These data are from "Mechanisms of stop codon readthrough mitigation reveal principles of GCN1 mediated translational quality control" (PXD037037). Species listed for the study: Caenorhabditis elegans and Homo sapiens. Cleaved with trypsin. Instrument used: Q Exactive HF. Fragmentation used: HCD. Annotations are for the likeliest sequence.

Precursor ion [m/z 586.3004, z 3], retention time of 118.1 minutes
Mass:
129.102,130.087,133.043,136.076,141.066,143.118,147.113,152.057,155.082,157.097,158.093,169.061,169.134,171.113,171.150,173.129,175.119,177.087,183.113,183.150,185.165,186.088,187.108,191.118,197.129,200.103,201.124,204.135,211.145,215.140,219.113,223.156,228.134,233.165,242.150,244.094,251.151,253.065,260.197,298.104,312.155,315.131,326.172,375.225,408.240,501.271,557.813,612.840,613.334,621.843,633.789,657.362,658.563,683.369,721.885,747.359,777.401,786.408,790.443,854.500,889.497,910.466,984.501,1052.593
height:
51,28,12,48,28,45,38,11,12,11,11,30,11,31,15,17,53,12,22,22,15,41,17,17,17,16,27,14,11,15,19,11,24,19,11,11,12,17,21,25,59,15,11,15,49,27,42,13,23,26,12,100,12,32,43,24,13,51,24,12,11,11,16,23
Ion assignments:
| m/z | ion |
|---|---|
| 158.093 | a2+ |
| 169.061 | b2-NH3+ |
| 175.119 | y1+ |
| 186.088 | b2+ |
| 298.104 | b3-NH3+ |
| 315.131 | b3+ |
| 408.240 | y6++ |
| 501.271 | y8++ |
| 557.813 | y9++ |
| 612.840 | y10-H2O++ |
| 613.334 | y10-NH3++ |
| 621.843 | y10++ |
| 657.362 | y11++ |
| 721.885 | y12++ |
| 777.401 | y13-H2O++ |
| 786.408 | y13++ |
| 984.501 | y8-NH3+ |
Likeliest peptide: ANEEAQLADLLERER, 99%
PTMs: none | Molecular formula: C72H121N23O28 | Monoisotopic mass: 1755.8751 Da | Error: +2.4 ppm | Intensity explained: 38% | Backbone bonds with an ion: 8 of 14 | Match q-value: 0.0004 | Protein: Apical junction molecule ajm-1 (ajm-1, A0A1C3NSL9) | Residues: 849-863 | Organism: Caenorhabditis elegans | Neutral mass: 1755.879 Da | Residues the ladder does not order: A1-N2, A8-D9, L10-E14